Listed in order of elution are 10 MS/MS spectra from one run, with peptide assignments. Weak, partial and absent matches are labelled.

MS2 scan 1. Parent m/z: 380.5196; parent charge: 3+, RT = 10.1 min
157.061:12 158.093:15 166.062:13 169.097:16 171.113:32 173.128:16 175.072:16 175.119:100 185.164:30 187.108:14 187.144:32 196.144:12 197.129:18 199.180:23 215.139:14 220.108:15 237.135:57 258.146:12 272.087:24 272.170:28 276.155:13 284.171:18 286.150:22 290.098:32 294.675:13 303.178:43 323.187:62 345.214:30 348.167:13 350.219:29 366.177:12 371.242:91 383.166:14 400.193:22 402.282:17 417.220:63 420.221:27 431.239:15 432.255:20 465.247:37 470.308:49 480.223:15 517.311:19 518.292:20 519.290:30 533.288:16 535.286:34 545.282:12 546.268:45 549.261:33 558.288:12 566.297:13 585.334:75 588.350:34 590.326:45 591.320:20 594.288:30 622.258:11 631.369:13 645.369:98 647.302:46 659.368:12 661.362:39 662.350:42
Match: VHLDEENQR (confident, 99%)
Bond coverage: 7 of 8
Assignments:
157.061 12 ?
158.093 15 y1-NH3
166.062 13 ?
169.097 16 ?
171.113 32 ?
173.128 16 ?
175.072 16 ?
175.119 100 y1
185.164 30 ?
187.108 14 ?
187.144 32 ?
196.144 12 ?
197.129 18 ?
199.180 23 ?
215.139 14 ?
220.108 15 ?
237.135 57 b2
258.146 12 ?
272.087 24 ?
272.170 28 ?
276.155 13 ?
284.171 18 ?
286.150 22 y2-NH3
290.098 32 ?
294.675 13 ?
303.178 43 y2
323.187 62 ?
345.214 30 ?
348.167 13 ?
350.219 29 b3
366.177 12 int HLD
371.242 91 ?
383.166 14 ?
400.193 22 y3-NH3
402.282 17 ?
417.220 63 y3
420.221 27 ?
431.239 15 ?
432.255 20 ?
465.247 37 b4
470.308 49 ?
480.223 15 ?
517.311 19 ?
518.292 20 ?
519.290 30 ?
533.288 16 ?
535.286 34 ?
545.282 12 ?
546.268 45 y4
549.261 33 ?
558.288 12 ?
566.297 13 a5
585.334 75 ?
588.350 34 ?
590.326 45 ?
591.320 20 ?
594.288 30 b5
622.258 11 ?
631.369 13 ?
645.369 98 ?
647.302 46 ?
659.368 12 ?
661.362 39 ?
662.350 42 ?

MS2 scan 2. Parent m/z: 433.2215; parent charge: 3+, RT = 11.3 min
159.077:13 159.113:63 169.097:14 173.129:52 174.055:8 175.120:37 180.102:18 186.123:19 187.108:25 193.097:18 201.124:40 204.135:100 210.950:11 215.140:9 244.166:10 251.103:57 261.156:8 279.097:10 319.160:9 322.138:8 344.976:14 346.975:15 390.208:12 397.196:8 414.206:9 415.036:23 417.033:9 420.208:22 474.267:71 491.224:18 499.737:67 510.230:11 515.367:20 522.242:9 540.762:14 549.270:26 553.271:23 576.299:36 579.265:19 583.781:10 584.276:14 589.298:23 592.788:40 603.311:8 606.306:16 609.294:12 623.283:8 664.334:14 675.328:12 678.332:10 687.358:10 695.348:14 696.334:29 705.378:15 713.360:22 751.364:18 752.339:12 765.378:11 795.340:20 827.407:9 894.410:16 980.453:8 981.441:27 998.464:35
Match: LSVGNNHGVTDGK (confident, 99%)
Bond coverage: 9 of 12
Assignments:
159.077 13 ?
159.113 63 ?
169.097 14 ?
173.129 52 a2
174.055 8 ?
175.120 37 ?
180.102 18 ?
186.123 19 y2-H2O
187.108 25 y2-NH3
193.097 18 ?
201.124 40 b2
204.135 100 y2
210.950 11 ?
215.140 9 ?
244.166 10 ?
251.103 57 ?
261.156 8 ?
279.097 10 ?
319.160 9 y3
322.138 8 ?
344.976 14 ?
346.975 15 ?
390.208 12 ?
397.196 8 ?
414.206 9 y8²⁺
415.036 23 ?
417.033 9 ?
420.208 22 y4
474.267 71 ?
491.224 18 y10-NH3²⁺
499.737 67 y10²⁺
510.230 11 ?
515.367 20 ?
522.242 9 ?
540.762 14 y11-NH3²⁺
549.270 26 y11²⁺
553.271 23 ?
576.299 36 y6
579.265 19 ?
583.781 10 y12-H2O²⁺
584.276 14 y12-NH3²⁺
589.298 23 ?
592.788 40 y12²⁺
603.311 8 ?
606.306 16 ?
609.294 12 ?
623.283 8 ?
664.334 14 ?
675.328 12 ?
678.332 10 ?
687.358 10 ?
695.348 14 y7-H2O
696.334 29 y7-NH3
705.378 15 ?
713.360 22 y7
751.364 18 ?
752.339 12 ?
765.378 11 ?
795.340 20 ?
827.407 9 y8
894.410 16 ?
980.453 8 y10-H2O
981.441 27 y10-NH3
998.464 35 y10

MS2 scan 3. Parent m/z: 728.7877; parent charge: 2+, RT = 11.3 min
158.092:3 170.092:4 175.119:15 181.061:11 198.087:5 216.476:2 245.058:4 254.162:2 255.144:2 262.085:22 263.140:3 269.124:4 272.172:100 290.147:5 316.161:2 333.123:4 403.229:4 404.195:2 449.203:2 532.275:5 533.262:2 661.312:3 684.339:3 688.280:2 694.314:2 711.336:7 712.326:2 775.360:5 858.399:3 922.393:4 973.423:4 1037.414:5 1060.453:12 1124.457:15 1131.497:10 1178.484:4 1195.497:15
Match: NM[+15.9949]ASDM[+15.9949]NEELDR (confident, 99%)
Bond coverage: 10 of 11
Assignments:
158.092 3 y1-NH3
170.092 4 ?
175.119 15 y1
181.061 11 ?
198.087 5 b2-CH4SO
216.476 2 ?
245.058 4 b2-NH3
254.162 2 ?
255.144 2 ?
262.085 22 b2
263.140 3 ?
269.124 4 b3-CH4SO
272.172 100 ?
290.147 5 y2
316.161 2 ?
333.123 4 b3
403.229 4 y3
404.195 2 ?
449.203 2 ?
532.275 5 y4
533.262 2 ?
661.312 3 y5
684.339 3 ?
688.280 2 ?
694.314 2 ?
711.336 7 ?
712.326 2 ?
775.360 5 y6
858.399 3 y7-CH4SO
922.393 4 y7
973.423 4 y8-CH4SO
1037.414 5 y8
1060.453 12 y9-CH4SO
1124.457 15 y9
1131.497 10 y10-CH4SO
1178.484 4 ?
1195.497 15 y10

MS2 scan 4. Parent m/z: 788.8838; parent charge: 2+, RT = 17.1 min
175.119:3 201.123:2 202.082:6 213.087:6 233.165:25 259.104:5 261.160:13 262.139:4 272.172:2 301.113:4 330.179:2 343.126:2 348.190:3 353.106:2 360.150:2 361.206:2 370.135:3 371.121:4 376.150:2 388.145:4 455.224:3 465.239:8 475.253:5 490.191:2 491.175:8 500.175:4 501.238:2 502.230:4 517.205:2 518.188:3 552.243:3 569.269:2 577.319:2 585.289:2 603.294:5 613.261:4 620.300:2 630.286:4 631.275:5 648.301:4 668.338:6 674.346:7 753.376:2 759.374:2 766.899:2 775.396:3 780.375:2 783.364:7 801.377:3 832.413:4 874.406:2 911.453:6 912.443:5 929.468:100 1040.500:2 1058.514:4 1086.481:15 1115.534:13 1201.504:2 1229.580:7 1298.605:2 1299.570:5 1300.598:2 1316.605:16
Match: FLSNGEPGTAQNVDK (confident, 99%)
Bond coverage: 11 of 14
Assignments:
175.119 3 ?
201.123 2 int LS
202.082 6 int SN
213.087 6 ?
233.165 25 a2
259.104 5 int SNG
261.160 13 b2
262.139 4 y2
272.172 2 ?
301.113 4 int NGE
330.179 2 b3-H2O
343.126 2 ?
348.190 3 b3
353.106 2 ?
360.150 2 ?
361.206 2 y3
370.135 3 ?
371.121 4 ?
376.150 2 ?
388.145 4 int SNGE
455.224 3 int PGTAQ
465.239 8 y9²⁺
475.253 5 y4
490.191 2 ?
491.175 8 ?
500.175 4 ?
501.238 2 ?
502.230 4 b5-NH3
517.205 2 ?
518.188 3 ?
552.243 3 ?
569.269 2 int PGTAQN
577.319 2 ?
585.289 2 ?
603.294 5 ?
613.261 4 ?
620.300 2 a6
630.286 4 b6-H2O
631.275 5 b6-NH3
648.301 4 b6
668.338 6 ?
674.346 7 y6
753.376 2 ?
759.374 2 ?
766.899 2 ?
775.396 3 y7
780.375 2 precursor-NH3²⁺
783.364 7 ?
801.377 3 ?
832.413 4 y8
874.406 2 ?
911.453 6 y9-H2O
912.443 5 y9-NH3
929.468 100 y9
1040.500 2 y10-H2O
1058.514 4 y10
1086.481 15 ?
1115.534 13 y11
1201.504 2 ?
1229.580 7 y12
1298.605 2 b13-NH3
1299.570 5 y13-NH3
1300.598 2 ?
1316.605 16 y13

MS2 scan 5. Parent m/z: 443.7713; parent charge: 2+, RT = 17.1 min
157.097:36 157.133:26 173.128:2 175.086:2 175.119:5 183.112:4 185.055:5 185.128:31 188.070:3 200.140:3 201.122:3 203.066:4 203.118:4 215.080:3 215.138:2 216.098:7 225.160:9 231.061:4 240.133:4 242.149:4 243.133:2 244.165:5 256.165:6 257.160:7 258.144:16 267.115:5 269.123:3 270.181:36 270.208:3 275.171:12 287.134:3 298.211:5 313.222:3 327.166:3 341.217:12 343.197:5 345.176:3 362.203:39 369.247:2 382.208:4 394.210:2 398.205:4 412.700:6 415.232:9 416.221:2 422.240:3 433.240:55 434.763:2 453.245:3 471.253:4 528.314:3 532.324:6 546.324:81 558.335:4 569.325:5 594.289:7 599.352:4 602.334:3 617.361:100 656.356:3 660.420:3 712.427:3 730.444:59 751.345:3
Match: GVLAIASQK (possible, 50%); alternatively GVLALASQK (possible, 50%)
Assignments (best match):
157.097 36 b2
157.133 26 int LA-CO
173.128 2 ?
175.086 2 ?
175.119 5 ?
183.112 4 ?
185.055 5 ?
185.128 31 int LA
188.070 3 ?
200.140 3 ?
201.122 3 ?
203.066 4 ?
203.118 4 ?
215.080 3 ?
215.138 2 ?
216.098 7 int SQ
225.160 9 ?
231.061 4 ?
240.133 4 ?
242.149 4 ?
243.133 2 ?
244.165 5 ?
256.165 6 int AIA
257.160 7 y2-H2O
258.144 16 y2-NH3
267.115 5 ?
269.123 3 int ASQ-H2O
270.181 36 b3
270.208 3 ?
275.171 12 y2
287.134 3 int ASQ
298.211 5 int LAI
313.222 3 a4
327.166 3 ?
341.217 12 b4
343.197 5 int AIAS
345.176 3 y3-NH3
362.203 39 y3
369.247 2 int LAIA
382.208 4 ?
394.210 2 ?
398.205 4 ?
412.700 6 ?
415.232 9 y4-H2O
416.221 2 ?
422.240 3 ?
433.240 55 y4
434.763 2 precursor-H2O²⁺
453.245 3 ?
471.253 4 ?
528.314 3 y5-H2O
532.324 6 ?
546.324 81 y5
558.335 4 ?
569.325 5 ?
594.289 7 ?
599.352 4 y6-H2O
602.334 3 ?
617.361 100 y6
656.356 3 ?
660.420 3 ?
712.427 3 y7-H2O
730.444 59 y7
751.345 3 ?

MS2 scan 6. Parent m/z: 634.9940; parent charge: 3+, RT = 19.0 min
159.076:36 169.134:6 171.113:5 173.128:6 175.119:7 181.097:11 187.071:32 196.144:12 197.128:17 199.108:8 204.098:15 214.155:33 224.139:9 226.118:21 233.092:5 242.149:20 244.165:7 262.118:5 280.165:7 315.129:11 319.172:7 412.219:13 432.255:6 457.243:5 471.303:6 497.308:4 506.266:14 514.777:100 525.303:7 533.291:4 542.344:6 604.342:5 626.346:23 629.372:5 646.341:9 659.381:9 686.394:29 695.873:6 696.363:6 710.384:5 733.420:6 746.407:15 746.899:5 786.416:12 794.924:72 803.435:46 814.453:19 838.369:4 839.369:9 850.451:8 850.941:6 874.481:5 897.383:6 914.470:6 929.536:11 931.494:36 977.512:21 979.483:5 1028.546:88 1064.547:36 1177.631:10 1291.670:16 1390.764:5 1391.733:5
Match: DAQPTVNLSYQGSAARPK (confident, 99%)
Bond coverage: 13 of 17
Assignments:
159.076 36 a2
169.134 6 ?
171.113 5 ?
173.128 6 ?
175.119 7 ?
181.097 11 ?
187.071 32 b2
196.144 12 ?
197.128 17 ?
199.108 8 ?
204.098 15 ?
214.155 33 ?
224.139 9 ?
226.118 21 ?
233.092 5 ?
242.149 20 ?
244.165 7 y2
262.118 5 ?
280.165 7 ?
315.129 11 b3
319.172 7 ?
412.219 13 int PTVN
432.255 6 ?
457.243 5 ?
471.303 6 y4
497.308 4 ?
506.266 14 ?
514.777 100 ?
525.303 7 int PTVNL
533.291 4 ?
542.344 6 y5
604.342 5 ?
626.346 23 ?
629.372 5 y6
646.341 9 y12²⁺
659.381 9 ?
686.394 29 y7
695.873 6 y13²⁺
696.363 6 ?
710.384 5 ?
733.420 6 ?
746.407 15 ?
746.899 5 ?
786.416 12 y15-NH3²⁺
794.924 72 y15²⁺
803.435 46 ?
814.453 19 y8
838.369 4 ?
839.369 9 ?
850.451 8 ?
850.941 6 ?
874.481 5 ?
897.383 6 ?
914.470 6 ?
929.536 11 ?
931.494 36 ?
977.512 21 y9
979.483 5 ?
1028.546 88 ?
1064.547 36 y10
1177.631 10 y11
1291.670 16 y12
1390.764 5 ?
1391.733 5 ?

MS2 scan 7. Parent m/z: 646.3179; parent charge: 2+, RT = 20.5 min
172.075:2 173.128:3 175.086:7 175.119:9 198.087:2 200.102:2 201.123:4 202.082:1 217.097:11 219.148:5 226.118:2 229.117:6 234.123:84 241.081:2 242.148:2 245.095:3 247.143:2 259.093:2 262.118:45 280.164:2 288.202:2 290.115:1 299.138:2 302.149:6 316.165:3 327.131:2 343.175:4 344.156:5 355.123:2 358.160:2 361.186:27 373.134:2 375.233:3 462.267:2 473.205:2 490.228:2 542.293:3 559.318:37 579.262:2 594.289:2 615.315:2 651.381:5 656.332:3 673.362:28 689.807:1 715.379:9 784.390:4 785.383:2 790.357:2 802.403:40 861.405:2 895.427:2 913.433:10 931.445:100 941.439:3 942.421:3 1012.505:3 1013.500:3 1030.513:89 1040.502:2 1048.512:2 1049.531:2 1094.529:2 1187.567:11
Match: NFVEENPSSLR (confident, 99%)
Bond coverage: 9 of 10
Assignments:
172.075 2 ?
173.128 3 int SL-CO
175.086 7 ?
175.119 9 y1
198.087 2 ?
200.102 2 ?
201.123 4 int SL
202.082 1 ?
217.097 11 ?
219.148 5 int FV-CO
226.118 2 ?
229.117 6 int VE
234.123 84 a2
241.081 2 int EE-H2O
242.148 2 ?
245.095 3 ?
247.143 2 int FV
259.093 2 int EE
262.118 45 b2
280.164 2 y5²⁺
288.202 2 y2
290.115 1 ?
299.138 2 ?
302.149 6 ?
316.165 3 ?
327.131 2 ?
343.175 4 b3-H2O
344.156 5 b3-NH3
355.123 2 int EEN-H2O
358.160 2 int VEE
361.186 27 b3
373.134 2 int EEN
375.233 3 y3
462.267 2 y4
473.205 2 b4-NH3
490.228 2 b4
542.293 3 y5-NH3
559.318 37 y5
579.262 2 ?
594.289 2 ?
615.315 2 ?
651.381 5 ?
656.332 3 y6-NH3
673.362 28 y6
689.807 1 ?
715.379 9 ?
784.390 4 y7-H2O
785.383 2 y7-NH3
790.357 2 ?
802.403 40 y7
861.405 2 ?
895.427 2 ?
913.433 10 y8-H2O
931.445 100 y8
941.439 3 ?
942.421 3 ?
1012.505 3 y9-H2O
1013.500 3 y9-H2O+i
1030.513 89 y9
1040.502 2 ?
1048.512 2 ?
1049.531 2 ?
1094.529 2 ?
1187.567 11 ?

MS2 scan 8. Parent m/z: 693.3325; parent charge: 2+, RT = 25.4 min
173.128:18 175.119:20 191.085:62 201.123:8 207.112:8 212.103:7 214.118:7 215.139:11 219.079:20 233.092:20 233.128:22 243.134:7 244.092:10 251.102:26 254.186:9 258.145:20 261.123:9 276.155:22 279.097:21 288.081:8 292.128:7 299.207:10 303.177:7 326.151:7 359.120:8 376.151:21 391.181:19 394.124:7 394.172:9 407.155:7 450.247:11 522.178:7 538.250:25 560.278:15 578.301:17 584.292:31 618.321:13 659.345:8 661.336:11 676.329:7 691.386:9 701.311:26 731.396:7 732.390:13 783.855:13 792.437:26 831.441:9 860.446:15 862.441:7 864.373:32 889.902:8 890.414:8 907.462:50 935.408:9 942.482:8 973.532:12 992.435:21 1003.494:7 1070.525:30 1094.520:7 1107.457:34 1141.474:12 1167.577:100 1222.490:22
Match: M[+15.9949]APYDTIQFQR (confident, 99%)
Bond coverage: 9 of 10
Assignments:
173.128 18 ?
175.119 20 y1
191.085 62 a2
201.123 8 ?
207.112 8 ?
212.103 7 ?
214.118 7 ?
215.139 11 ?
219.079 20 b2
233.092 20 ?
233.128 22 ?
243.134 7 ?
244.092 10 ?
251.102 26 ?
254.186 9 ?
258.145 20 ?
261.123 9 ?
276.155 22 ?
279.097 21 ?
288.081 8 ?
292.128 7 ?
299.207 10 ?
303.177 7 y2
326.151 7 ?
359.120 8 ?
376.151 21 int PYD
391.181 19 ?
394.124 7 ?
394.172 9 ?
407.155 7 ?
450.247 11 y3
522.178 7 ?
538.250 25 ?
560.278 15 ?
578.301 17 y4
584.292 31 y9²⁺
618.321 13 ?
659.345 8 ?
661.336 11 ?
676.329 7 ?
691.386 9 y5
701.311 26 ?
731.396 7 ?
732.390 13 ?
783.855 13 ?
792.437 26 y6
831.441 9 ?
860.446 15 ?
862.441 7 ?
864.373 32 ?
889.902 8 ?
890.414 8 ?
907.462 50 y7
935.408 9 ?
942.482 8 ?
973.532 12 ?
992.435 21 ?
1003.494 7 ?
1070.525 30 y8
1094.520 7 ?
1107.457 34 ?
1141.474 12 ?
1167.577 100 y9
1222.490 22 ?

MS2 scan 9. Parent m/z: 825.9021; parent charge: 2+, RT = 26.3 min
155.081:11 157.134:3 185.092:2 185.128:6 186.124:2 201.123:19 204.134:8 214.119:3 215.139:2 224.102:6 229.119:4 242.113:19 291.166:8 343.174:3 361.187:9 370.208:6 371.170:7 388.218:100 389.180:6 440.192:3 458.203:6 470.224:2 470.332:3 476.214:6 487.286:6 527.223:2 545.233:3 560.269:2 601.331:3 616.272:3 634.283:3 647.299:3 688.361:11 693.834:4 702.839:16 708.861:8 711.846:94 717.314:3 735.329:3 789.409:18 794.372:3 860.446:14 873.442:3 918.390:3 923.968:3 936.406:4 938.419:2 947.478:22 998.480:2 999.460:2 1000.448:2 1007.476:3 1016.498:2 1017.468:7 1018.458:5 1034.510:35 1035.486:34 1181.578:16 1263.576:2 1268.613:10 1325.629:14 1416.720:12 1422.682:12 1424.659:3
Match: DLPGSFSSATSNVPSGK (confident, 99%)
Bond coverage: 14 of 16 | From protein: Vesicle transport protein (LOC104244334, A0A1U7YGV2)
Assignments:
155.081 11 int PG
157.134 3 ?
185.092 2 int PS
185.128 6 ?
186.124 2 y2-H2O
201.123 19 a2
204.134 8 y2
214.119 3 int NV
215.139 2 ?
224.102 6 int PGS-H2O
229.119 4 b2
242.113 19 int PGS
291.166 8 y3
343.174 3 ?
361.187 9 ?
370.208 6 y4-H2O
371.170 7 ?
388.218 100 y4
389.180 6 int PGSF
440.192 3 ?
458.203 6 ?
470.224 2 b5
470.332 3 ?
476.214 6 int PGSFS
487.286 6 y5
527.223 2 ?
545.233 3 ?
560.269 2 ?
601.331 3 y6
616.272 3 ?
634.283 3 ?
647.299 3 ?
688.361 11 y7
693.834 4 ?
702.839 16 y15-H2O²⁺
708.861 8 ?
711.846 94 y15²⁺
717.314 3 ?
735.329 3 ?
789.409 18 y8
794.372 3 ?
860.446 14 y9
873.442 3 ?
918.390 3 ?
923.968 3 ?
936.406 4 ?
938.419 2 ?
947.478 22 y10
998.480 2 ?
999.460 2 ?
1000.448 2 ?
1007.476 3 ?
1016.498 2 y11-H2O
1017.468 7 ?
1018.458 5 ?
1034.510 35 y11
1035.486 34 ?
1181.578 16 y12
1263.576 2 b13
1268.613 10 y13
1325.629 14 y14
1416.720 12 ?
1422.682 12 y15
1424.659 3 ?

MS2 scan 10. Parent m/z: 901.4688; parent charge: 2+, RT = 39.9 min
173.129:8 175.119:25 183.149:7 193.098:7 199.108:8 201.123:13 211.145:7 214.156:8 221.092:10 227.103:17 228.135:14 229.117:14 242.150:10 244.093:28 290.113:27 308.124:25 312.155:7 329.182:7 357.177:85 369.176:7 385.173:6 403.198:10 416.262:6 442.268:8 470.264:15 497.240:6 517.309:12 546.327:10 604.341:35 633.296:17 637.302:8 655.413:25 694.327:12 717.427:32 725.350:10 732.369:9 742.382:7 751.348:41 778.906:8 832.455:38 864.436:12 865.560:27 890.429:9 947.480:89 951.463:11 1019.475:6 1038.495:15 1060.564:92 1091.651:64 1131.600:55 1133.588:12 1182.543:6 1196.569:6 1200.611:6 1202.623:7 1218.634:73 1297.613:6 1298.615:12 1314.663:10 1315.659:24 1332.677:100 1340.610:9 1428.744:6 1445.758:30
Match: IDQLNSAIDDISTQLR (confident, 99%)
Bond coverage: 13 of 15
Assignments:
173.129 8 ?
175.119 25 y1
183.149 7 ?
193.098 7 ?
199.108 8 ?
201.123 13 a2
211.145 7 ?
214.156 8 int QL-CO
221.092 10 ?
227.103 17 ?
228.135 14 int LN
229.117 14 b2
242.150 10 int QL
244.093 28 int DQ
290.113 27 ?
308.124 25 ?
312.155 7 ?
329.182 7 a3
357.177 85 b3
369.176 7 ?
385.173 6 ?
403.198 10 ?
416.262 6 y3
442.268 8 a4
470.264 15 b4
497.240 6 ?
517.309 12 y4
546.327 10 ?
604.341 35 y5
633.296 17 ?
637.302 8 ?
655.413 25 ?
694.327 12 ?
717.427 32 y6
725.350 10 b7-NH3
732.369 9 ?
742.382 7 ?
751.348 41 ?
778.906 8 y14-NH3²⁺
832.455 38 y7
864.436 12 ?
865.560 27 ?
890.429 9 ?
947.480 89 y8
951.463 11 ?
1019.475 6 ?
1038.495 15 ?
1060.564 92 y9
1091.651 64 ?
1131.600 55 y10
1133.588 12 ?
1182.543 6 ?
1196.569 6 ?
1200.611 6 ?
1202.623 7 ?
1218.634 73 y11
1297.613 6 ?
1298.615 12 ?
1314.663 10 y12-H2O
1315.659 24 y12-NH3
1332.677 100 y12
1340.610 9 ?
1428.744 6 y13-NH3
1445.758 30 y13

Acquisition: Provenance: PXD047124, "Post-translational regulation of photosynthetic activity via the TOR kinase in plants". The sample derives from Nicotiana benthamiana. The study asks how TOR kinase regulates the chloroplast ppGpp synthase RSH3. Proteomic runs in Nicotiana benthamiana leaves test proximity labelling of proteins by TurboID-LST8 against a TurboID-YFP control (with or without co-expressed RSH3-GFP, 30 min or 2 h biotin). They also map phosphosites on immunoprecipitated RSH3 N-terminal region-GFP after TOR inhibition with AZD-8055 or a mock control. Conditions of this sample: material: leaf; treatment: biotin labelling; extract: streptavidin enrichment of biotinylated proteins. Digestion enzyme: trypsin. For these measurements the instrument was Q Exactive and fragmentation was done by HCD.